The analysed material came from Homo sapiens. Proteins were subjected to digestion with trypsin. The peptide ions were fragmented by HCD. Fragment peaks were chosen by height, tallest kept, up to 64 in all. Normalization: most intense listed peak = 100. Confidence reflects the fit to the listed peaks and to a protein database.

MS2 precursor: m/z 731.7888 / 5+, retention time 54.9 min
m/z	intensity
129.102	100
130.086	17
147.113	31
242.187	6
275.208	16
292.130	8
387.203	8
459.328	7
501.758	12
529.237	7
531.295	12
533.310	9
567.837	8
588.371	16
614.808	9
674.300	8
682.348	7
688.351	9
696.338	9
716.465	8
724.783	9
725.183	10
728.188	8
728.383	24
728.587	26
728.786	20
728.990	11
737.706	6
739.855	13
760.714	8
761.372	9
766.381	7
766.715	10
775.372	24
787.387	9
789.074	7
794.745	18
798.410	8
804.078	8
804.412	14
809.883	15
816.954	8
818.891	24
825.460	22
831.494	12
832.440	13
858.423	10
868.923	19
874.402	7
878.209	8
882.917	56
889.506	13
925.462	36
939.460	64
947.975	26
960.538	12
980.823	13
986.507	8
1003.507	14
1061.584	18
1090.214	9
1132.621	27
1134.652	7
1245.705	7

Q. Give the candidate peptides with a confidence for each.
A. NREELGFRPEYSASQLKGFSLLATEDKEALKK (high, 99%)

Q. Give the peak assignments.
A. {"129.102": "y1-H2O", "939.460": "b16(2+)", "882.917": "b15(2+)", "147.113": "y1", "1132.621": "y10", "728.587": "precursor-NH3(5+) 13C", "818.891": "b14(2+)", "775.372": "b13(2+)", "728.383": "precursor-NH3(5+)", "825.460": "y15(2+)", "728.786": "precursor-NH3(5+) 13C2", "1061.584": "y9", "130.086": "y1-NH3", "588.371": "y5", "275.208": "y2", "809.883": "b14-H2O(2+)", "804.412": "b21(3+) 13C", "1003.507": "b17(2+)", "889.506": "y16(2+)", "739.855": "b12(2+)", "531.295": "y9(2+)", "501.758": "b8(2+)", "831.494": "y7", "960.538": "y8", "728.990": "precursor-NH3(5+) 13C3", "766.715": "b20(3+) 13C", "688.351": "b18(3+)", "696.338": "b11(2+)", "614.808": "b10(2+)", "804.078": "b21(3+)", "292.130": "internal GFS", "728.188": "precursor-H2O(5+)", "716.465": "y6", "1245.705": "y11", "459.328": "y4", "529.237": "b4", "766.381": "b20(3+)", "874.402": "b15-NH3(2+)", "242.187": "internal LK"}

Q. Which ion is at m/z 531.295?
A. m/z 531.295, ion y9(2+), the last 9 residues (TEDKEALKK), charge 2+.

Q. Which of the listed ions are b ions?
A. b4, b8, b10, b11, b12, b13, b14, b15, b16, b17, b18, b20 and b21.

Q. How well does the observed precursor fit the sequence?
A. The calculated value is m/z 731.7883, and the resulting error is +0.6 ppm.

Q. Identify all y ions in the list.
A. y1, y2, y4, y5, y6, y7, y8, y9, y10, y11, y15 and y16.